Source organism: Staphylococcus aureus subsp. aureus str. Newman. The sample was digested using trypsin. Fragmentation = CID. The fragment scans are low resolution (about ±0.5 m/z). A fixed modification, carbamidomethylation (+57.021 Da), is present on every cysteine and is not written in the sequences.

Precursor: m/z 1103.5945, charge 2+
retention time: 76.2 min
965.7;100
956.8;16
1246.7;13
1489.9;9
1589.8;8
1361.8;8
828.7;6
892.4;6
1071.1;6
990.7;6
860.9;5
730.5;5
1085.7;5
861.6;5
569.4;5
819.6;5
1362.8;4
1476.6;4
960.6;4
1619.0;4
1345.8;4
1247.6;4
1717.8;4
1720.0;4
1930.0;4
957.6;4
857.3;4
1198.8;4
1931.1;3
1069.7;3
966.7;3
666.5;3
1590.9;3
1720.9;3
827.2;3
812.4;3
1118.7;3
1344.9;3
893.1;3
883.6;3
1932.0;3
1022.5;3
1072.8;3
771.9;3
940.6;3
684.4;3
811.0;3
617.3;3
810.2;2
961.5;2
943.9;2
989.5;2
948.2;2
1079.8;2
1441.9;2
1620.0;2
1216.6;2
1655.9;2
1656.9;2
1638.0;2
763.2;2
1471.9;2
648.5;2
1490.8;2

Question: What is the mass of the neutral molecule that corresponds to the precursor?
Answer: 2205.174 Da = 2 × (m/z − 1.00728).

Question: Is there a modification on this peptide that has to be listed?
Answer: None to report.

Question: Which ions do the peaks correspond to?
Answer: 617.3 -> y6; 730.5 -> y7; 810.2 -> y14²⁺; 828.7 -> b7-NH3; 861.6 -> y8; 956.8 -> y17-H2O²⁺; 960.6 -> b8; 961.5 -> b8 M+1; 965.7 -> y17²⁺; 990.7 -> y9; 1118.7 -> y10; 1198.8 -> b10-H2O; 1216.6 -> b10; 1246.7 -> y11; 1247.6 -> y11 M+1; 1345.8 -> b11; 1361.8 -> y12; 1362.8 -> y12 M+1; 1471.9 -> y13-H2O; 1489.9 -> y13; 1490.8 -> y13 M+1; 1589.8 -> b13; 1590.9 -> b13 M+1; 1619.0 -> y14; 1620.0 -> y14 M+1; 1717.8 -> b14; 1720.0 -> y15; 1720.9 -> y15 M+1; 1930.0 -> y17; 1931.1 -> y17 M+1

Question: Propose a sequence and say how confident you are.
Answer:
  YIPLTEKDKQEMLQTIGAK | high, 99%

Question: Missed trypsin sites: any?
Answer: Yes, 2: after K7 and K9.